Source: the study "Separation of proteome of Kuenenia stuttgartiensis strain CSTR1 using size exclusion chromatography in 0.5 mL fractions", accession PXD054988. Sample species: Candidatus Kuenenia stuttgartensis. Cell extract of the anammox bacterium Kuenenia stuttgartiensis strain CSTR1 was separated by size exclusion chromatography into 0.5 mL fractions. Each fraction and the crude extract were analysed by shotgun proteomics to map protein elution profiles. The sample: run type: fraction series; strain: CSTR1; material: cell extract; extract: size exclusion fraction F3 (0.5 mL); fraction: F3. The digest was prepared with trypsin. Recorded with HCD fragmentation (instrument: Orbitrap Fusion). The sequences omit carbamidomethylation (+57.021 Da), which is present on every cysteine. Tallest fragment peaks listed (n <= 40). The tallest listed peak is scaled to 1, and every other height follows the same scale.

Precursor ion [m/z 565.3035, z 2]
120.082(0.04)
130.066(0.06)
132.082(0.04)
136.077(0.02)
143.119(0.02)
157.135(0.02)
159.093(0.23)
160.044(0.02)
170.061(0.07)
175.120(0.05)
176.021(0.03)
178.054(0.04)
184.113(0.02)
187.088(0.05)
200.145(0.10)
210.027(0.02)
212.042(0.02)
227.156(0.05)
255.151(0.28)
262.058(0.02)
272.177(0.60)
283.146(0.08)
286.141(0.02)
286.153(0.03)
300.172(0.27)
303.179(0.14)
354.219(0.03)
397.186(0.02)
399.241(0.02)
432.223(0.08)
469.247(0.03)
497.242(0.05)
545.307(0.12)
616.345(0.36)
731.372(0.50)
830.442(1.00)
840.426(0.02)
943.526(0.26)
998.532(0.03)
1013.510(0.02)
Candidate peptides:
- WLVDAIEQR | 99%
Molecular formula: C51H80N14O15; Monoisotopic mass: 1128.5928 Da; Error: -0.3 ppm; Share of listed intensity explained: 76%; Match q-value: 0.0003; Source protein: RNA polymerase sigma-54 factor RpoN (rpoN, A0A2C9CAG9); Organism: Kuenenia stuttgartiensis; Residues the ladder does not order: none
Fragment matches: 830.442 y_7, 272.177 a_2, 731.372 y_6, 616.345 y_5, 300.172 b_2, 943.526 y_8, 159.093 W immonium, 303.179 y_2, 545.307 y_4, 432.223 y_3, 175.120 y_1, 286.153 y_2-NH3, 286.141 int. VDA, 399.241 b_3